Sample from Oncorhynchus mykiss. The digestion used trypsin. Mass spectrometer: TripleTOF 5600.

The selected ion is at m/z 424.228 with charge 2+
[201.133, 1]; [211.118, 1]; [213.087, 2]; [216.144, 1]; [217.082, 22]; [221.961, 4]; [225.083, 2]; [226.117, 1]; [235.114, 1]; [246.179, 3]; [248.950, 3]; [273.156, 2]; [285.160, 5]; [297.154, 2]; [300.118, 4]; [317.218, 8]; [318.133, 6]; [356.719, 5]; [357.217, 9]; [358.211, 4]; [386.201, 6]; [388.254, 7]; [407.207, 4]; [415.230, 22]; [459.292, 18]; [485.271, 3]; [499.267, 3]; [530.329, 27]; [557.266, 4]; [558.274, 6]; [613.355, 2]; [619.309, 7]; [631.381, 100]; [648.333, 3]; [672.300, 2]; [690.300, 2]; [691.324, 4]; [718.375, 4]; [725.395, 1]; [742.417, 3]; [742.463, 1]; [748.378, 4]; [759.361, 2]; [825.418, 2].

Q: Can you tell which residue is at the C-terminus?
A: Lysine [K].

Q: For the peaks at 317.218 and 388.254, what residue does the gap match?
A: A difference of 71.036 is observed; it matches alanine (A), residue mass 71.037.

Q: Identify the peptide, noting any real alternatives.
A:
- SETAAAAVK | secure, 99%

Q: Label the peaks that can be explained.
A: 217.082 (b2+), 246.179 (y2+), 300.118 (b3-H2O+), 317.218 (y3+), 318.133 (b3+), 388.254 (y4+), 415.230 (prec-H2O++), 459.292 (y5+), 530.329 (y6+), 631.381 (y7+), 742.417 (y8-H2O+)

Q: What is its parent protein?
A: E1 ubiquitin-activating enzyme (A0A8K9X8S8), residues 601 to 609; it is shared, with other genes numbering 20.

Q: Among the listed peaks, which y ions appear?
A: y2, y3, y4, y5, y6 and y7.